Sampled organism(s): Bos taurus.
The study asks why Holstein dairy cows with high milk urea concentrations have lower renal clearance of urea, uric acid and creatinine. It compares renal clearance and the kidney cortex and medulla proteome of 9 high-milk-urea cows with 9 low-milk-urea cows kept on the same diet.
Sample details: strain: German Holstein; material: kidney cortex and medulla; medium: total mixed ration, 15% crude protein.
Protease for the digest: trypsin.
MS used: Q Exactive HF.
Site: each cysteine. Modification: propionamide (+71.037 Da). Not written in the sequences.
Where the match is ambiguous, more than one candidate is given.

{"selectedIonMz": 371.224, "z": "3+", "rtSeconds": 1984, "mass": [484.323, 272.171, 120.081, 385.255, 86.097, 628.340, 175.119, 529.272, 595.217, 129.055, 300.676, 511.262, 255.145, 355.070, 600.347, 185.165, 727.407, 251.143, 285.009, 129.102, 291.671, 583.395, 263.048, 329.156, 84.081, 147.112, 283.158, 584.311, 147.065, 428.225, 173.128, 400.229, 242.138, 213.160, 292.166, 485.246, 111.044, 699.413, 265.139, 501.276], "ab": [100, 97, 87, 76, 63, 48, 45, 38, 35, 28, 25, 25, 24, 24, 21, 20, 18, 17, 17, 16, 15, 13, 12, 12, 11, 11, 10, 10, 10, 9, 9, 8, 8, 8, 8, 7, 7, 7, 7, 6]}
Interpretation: GDRVTVVLPR
Conf.: 0.99
Modifications: none | Monoisotopic mass: 1110.6509 Da | Matched intensity: 64% | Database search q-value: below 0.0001 | Residues the ladder does not order: G1-R3
Identified fragments: 86.097 is imm. L/I, 175.119 is y1, 185.165 is internal VL-CO, 213.160 is internal VL, 255.145 is y2-NH3, 265.139 is b5 2+, 272.171 is y2, 329.156 is b3, 385.255 is y3, 400.229 is a4, 428.225 is b4, 484.323 is y4, 501.276 is a5, 511.262 is b5-H2O, 529.272 is b5, 583.395 is y5, 600.347 is a6, 628.340 is b6, 699.413 is a7, 727.407 is b7